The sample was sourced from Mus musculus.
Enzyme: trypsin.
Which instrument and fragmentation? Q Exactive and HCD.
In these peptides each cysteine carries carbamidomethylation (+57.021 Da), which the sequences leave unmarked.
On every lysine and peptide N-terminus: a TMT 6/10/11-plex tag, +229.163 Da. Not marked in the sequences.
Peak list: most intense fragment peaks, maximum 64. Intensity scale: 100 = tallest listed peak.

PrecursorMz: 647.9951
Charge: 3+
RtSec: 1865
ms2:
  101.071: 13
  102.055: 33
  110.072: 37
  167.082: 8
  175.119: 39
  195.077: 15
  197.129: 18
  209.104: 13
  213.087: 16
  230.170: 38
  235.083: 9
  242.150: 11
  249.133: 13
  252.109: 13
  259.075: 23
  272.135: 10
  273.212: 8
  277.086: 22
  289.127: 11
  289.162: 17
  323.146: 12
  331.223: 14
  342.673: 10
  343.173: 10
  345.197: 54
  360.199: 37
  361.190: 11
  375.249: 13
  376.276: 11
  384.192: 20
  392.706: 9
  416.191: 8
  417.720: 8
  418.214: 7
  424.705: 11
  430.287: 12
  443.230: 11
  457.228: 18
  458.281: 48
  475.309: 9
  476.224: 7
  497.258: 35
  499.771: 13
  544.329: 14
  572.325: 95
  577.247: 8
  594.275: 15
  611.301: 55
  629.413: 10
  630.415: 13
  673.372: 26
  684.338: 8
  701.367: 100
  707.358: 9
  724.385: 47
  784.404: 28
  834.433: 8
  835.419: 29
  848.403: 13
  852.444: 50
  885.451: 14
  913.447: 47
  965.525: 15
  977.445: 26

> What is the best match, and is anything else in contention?
DLNEM[Oxidation]EIQLNHANR (almost certain, 99%)

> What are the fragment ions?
{"175.119": "y1", "289.162": "y2", "360.199": "y3", "497.258": "y4", "249.133": "y4(2+)", "611.301": "y5", "724.385": "y6", "852.444": "y7", "965.525": "y8", "345.197": "b1", "458.281": "b2", "572.325": "b3", "701.367": "b4", "848.403": "b5", "977.445": "b6", "272.135": "y2-NH3", "343.173": "y3-NH3", "594.275": "y5-NH3", "707.358": "y6-NH3", "835.419": "y7-NH3", "418.214": "y7-NH3(2+)", "684.338": "b4-NH3", "784.404": "b5-CH4SO", "913.447": "b6-CH4SO", "430.287": "a2", "544.329": "a3", "673.372": "a4", "209.104": "HA internal", "242.150": "IQ internal", "252.109": "NH internal", "259.075": "EM[Oxidation]-H2O internal", "277.086": "EM[Oxidation] internal", "323.146": "NHA internal", "101.071": "Imm-Q", "102.055": "Imm-E", "110.072": "Imm-H", "230.170": "cleaved tag"}

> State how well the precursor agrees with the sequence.
From the calculated m/z, 647.9932, an error of +3.0 ppm follows.

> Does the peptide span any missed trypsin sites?
It has none.